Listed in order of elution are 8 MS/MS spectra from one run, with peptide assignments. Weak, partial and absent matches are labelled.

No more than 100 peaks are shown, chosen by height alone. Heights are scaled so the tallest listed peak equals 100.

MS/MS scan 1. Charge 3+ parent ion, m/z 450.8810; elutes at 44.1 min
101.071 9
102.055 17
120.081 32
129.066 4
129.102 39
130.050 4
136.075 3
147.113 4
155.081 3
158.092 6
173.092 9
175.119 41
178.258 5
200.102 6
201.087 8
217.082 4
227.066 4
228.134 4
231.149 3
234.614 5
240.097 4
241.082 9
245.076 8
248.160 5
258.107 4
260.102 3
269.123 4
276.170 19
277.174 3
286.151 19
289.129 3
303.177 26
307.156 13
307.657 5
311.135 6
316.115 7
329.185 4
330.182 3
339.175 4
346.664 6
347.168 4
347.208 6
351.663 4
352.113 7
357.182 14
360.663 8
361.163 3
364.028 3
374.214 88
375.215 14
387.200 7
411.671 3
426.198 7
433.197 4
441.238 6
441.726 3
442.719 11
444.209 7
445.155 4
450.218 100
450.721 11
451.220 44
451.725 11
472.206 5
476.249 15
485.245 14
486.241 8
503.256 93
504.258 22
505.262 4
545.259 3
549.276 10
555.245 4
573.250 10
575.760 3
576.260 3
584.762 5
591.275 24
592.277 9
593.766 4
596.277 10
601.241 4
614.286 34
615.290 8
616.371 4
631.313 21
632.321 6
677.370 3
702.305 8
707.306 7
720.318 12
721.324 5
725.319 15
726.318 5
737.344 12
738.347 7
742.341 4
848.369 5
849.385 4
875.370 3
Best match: FKAEDEQEAQR, 90%; KFAEDEQEAQR, 10%
The peaks leave doubt about the order of one residue pair.
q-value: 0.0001; Order not shown by the fragments: F1-K2
Fragment matches, assuming the first: 175.119 -> y1, 303.177 -> y2, 374.214 -> y3, 503.256 -> y4, 631.313 -> y5, 276.170 -> b2, 347.208 -> b3, 476.249 -> b4, 591.275 -> b5, 720.318 -> b6, 360.663 -> b6++, 848.369 -> b7, 158.092 -> y1-NH3, 286.151 -> y2-NH3, 485.245 -> y4-H2O, 614.286 -> y5-NH3, 307.156 -> y5-H2O++, 742.341 -> y6-H2O, 593.766 -> y10-NH3++, 330.182 -> b3-NH3, 702.305 -> b6-H2O, 173.092 -> internal AE-CO, 200.102 -> internal AQ, 201.087 -> internal AE, 217.082 -> internal ED-CO, 227.066 -> internal ED-H2O, 240.097 -> internal EQ-H2O, 245.076 -> internal ED, 258.107 -> internal EQ, 316.115 -> internal AED, 444.209 -> internal KAED, 445.155 -> internal AEDE, 101.071 -> imm Q, 102.055 -> imm E, 120.081 -> imm F, 277.174 -> b2 isotope, 307.657 -> y5-H2O++ isotope, 361.163 -> b6++ isotope, 375.215 -> y3 isotope, 504.258 -> y4 isotope, 505.262 -> y4 2nd isotope, 592.277 -> b5 isotope, 615.290 -> y5-NH3 isotope, 632.321 -> y5 isotope, 721.324 -> b6 isotope

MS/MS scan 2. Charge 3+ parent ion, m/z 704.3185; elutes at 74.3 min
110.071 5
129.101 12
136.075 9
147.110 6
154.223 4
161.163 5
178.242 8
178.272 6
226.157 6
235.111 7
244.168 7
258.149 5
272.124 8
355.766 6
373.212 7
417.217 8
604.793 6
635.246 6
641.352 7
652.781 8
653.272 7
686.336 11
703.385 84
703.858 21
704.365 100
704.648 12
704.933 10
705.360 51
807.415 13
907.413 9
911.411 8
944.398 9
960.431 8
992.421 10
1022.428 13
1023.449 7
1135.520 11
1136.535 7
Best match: KPTAFFDC[+71.0371]HMM[+15.9949]VENPEK, 50%; KPTAFFDC[+71.0371]HM[+15.9949]MVENPEK, 40%
These differ only in where the modification sits.
Fragment matches, assuming the first: 373.212 -> y3, 652.781 -> y10++, 226.157 -> b2, 807.415 -> b7, 258.149 -> y2-H2O, 417.217 -> internal PTAF, 110.071 -> imm H

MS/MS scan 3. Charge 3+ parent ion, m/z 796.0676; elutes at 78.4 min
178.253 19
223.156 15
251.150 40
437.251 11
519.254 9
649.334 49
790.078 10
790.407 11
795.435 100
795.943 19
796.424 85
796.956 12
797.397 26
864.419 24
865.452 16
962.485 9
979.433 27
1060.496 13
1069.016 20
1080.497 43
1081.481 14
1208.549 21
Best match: LHSELKLDELQTDNTPDYVR, 90%
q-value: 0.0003; Order not shown by the fragments: L1-H2, S3-L10, N14-T15, P16-D17, Y18-R20
Fragment matches: 437.251 -> y3, 649.334 -> y5, 864.419 -> y7, 979.433 -> y8, 1080.497 -> y9, 1208.549 -> y10, 251.150 -> b2, 223.156 -> a2, 790.078 -> prec-H2O+++, 790.407 -> prec-H2O+++ isotope

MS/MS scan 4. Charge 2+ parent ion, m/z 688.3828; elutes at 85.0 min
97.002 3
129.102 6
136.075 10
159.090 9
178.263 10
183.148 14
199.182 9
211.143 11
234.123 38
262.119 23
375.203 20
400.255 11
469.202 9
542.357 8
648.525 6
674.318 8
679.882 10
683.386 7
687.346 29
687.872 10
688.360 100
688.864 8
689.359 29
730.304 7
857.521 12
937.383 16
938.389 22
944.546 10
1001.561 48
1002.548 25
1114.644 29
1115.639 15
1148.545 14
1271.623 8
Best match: NFLGSTTLAAGPVK, 90%
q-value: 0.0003; Order not shown by the fragments: N1-F2, S5-A10, G11-K14
Fragment matches: 400.255 -> y4, 944.546 -> y10, 1001.561 -> y11, 1114.644 -> y12, 262.119 -> b2, 375.203 -> b3, 129.102 -> y1-H2O, 234.123 -> a2, 1115.639 -> y12 isotope

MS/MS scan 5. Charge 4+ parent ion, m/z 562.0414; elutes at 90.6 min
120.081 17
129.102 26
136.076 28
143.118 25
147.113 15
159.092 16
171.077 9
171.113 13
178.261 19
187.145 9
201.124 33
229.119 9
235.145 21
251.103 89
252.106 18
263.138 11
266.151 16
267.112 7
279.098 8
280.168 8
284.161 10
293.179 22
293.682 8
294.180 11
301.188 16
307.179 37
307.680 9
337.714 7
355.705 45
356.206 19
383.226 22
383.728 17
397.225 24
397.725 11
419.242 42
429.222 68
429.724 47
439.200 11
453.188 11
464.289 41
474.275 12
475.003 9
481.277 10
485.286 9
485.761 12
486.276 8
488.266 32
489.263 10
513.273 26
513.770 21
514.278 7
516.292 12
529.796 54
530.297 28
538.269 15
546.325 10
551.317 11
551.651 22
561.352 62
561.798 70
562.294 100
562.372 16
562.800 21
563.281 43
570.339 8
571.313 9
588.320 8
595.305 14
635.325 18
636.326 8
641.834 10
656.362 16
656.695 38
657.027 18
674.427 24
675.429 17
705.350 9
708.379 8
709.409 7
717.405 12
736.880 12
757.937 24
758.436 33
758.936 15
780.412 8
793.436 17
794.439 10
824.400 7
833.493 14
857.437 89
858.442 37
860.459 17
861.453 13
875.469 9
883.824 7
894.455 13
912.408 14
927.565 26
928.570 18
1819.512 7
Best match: DYWEHPQAYKPGVPLVAFK, 99%
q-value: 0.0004; Order not shown by the fragments: D1-Y2, W3-E4, Q7-K10, P11-V13, P14-L15, V16-F18
Fragment matches: 147.113 -> y1, 464.289 -> y4, 674.427 -> y6, 337.714 -> y6++, 927.565 -> y9, 709.409 -> y13++, 757.937 -> y14++, 551.317 -> y15+++, 656.362 -> y17+++, 279.098 -> b2, 129.102 -> y1-H2O, 251.103 -> a2, 453.188 -> internal WEH, 120.081 -> imm F, 136.076 -> imm Y, 159.092 -> imm W, 252.106 -> a2 isotope, 551.651 -> y15+++ isotope, 675.429 -> y6 isotope, 758.436 -> y14++ isotope, 758.936 -> y14++ 2nd isotope, 928.570 -> y9 isotope

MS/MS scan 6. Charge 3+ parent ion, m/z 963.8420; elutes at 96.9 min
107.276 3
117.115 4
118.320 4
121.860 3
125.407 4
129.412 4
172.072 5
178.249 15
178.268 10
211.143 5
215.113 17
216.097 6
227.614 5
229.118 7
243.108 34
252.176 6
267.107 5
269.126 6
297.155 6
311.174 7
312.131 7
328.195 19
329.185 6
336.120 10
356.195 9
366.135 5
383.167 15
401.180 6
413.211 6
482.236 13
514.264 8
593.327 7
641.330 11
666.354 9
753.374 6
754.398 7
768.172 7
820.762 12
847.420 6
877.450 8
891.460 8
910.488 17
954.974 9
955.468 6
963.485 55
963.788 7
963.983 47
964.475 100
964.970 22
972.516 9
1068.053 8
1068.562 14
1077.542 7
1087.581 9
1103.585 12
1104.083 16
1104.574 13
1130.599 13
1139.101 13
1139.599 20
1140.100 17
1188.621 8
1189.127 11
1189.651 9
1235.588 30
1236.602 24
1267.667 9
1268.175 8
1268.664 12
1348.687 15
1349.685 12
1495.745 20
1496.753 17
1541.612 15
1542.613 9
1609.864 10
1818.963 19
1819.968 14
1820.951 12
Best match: GGGAISAVAATNTPIIFIGTGEHIHDLEK, 99%
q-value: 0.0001; Order not shown by the fragments: S6-A7, T11-T13, P14-I16, G19-T20, G21-E22, H25-K29
Fragment matches: 641.330 -> y5, 754.398 -> y6, 891.460 -> y7, 1077.542 -> y9, 1235.588 -> y11, 1348.687 -> y12, 1495.745 -> y13, 1818.963 -> y16, 1068.053 -> y19++, 1103.585 -> y20++, 1139.101 -> y21++, 1188.621 -> y22++, 1267.667 -> y24++, 172.072 -> b3, 243.108 -> b4, 356.195 -> b5, 514.264 -> b7, 1068.562 -> b23++, 1130.599 -> y21-NH3++, 666.354 -> b9-H2O, 215.113 -> a4, 211.143 -> internal PI, 216.097 -> internal TN, 229.118 -> internal DL, 267.107 -> internal EH, 1104.083 -> y20++ isotope, 1139.599 -> y21++ isotope, 1140.100 -> y21++ 2nd isotope, 1189.127 -> y22++ isotope, 1236.602 -> y11 isotope, 1268.175 -> y24++ isotope, 1349.685 -> y12 isotope, 1496.753 -> y13 isotope, 1819.968 -> y16 isotope

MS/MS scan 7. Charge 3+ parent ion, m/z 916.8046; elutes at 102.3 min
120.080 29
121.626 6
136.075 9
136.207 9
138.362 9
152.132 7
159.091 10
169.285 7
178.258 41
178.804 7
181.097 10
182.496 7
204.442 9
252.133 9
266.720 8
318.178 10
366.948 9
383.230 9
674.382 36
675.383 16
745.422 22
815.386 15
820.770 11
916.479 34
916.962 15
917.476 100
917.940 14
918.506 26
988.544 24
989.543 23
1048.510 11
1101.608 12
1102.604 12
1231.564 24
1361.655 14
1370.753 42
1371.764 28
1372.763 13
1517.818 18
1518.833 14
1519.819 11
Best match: LGFAGNDSPSWVFPTAIATAAPSNTKK, 90%
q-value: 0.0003; Order not shown by the fragments: L1-F3, A4-V12, P14-A16, A18-A20, P22-K27
Fragment matches: 674.382 -> y6, 745.422 -> y7, 988.544 -> y10, 1101.608 -> y11, 1370.753 -> y14, 1517.818 -> y15, 318.178 -> b3, 1231.564 -> b12, 120.080 -> imm F, 159.091 -> imm W, 675.383 -> y6 isotope, 989.543 -> y10 isotope, 1102.604 -> y11 isotope, 1371.764 -> y14 isotope, 1372.763 -> y14 2nd isotope, 1518.833 -> y15 isotope

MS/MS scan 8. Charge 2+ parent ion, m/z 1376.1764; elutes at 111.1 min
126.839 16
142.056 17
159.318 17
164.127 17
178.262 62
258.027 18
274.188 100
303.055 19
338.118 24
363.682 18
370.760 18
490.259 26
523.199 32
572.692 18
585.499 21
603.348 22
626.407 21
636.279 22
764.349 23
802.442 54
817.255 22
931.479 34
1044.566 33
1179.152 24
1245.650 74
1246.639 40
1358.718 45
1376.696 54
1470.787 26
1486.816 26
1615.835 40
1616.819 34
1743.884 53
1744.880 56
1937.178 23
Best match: YC[+71.0371]GQLQMIQEQISNLEAQITDVR, 90%
Fragment matches: 274.188 -> y2, 490.259 -> y4, 603.348 -> y5, 802.442 -> y7, 931.479 -> y8, 1044.566 -> y9, 1245.650 -> y11, 1358.718 -> y12, 1486.816 -> y13, 1615.835 -> y14, 1743.884 -> y15, 338.118 -> b2, 523.199 -> b4, 636.279 -> b5, 764.349 -> b6, 1744.880 -> y15 isotope

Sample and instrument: The sample: organism: Saccharomyces cerevisiae. The peptides come from proteins digested with trypsin. These are HCD spectra.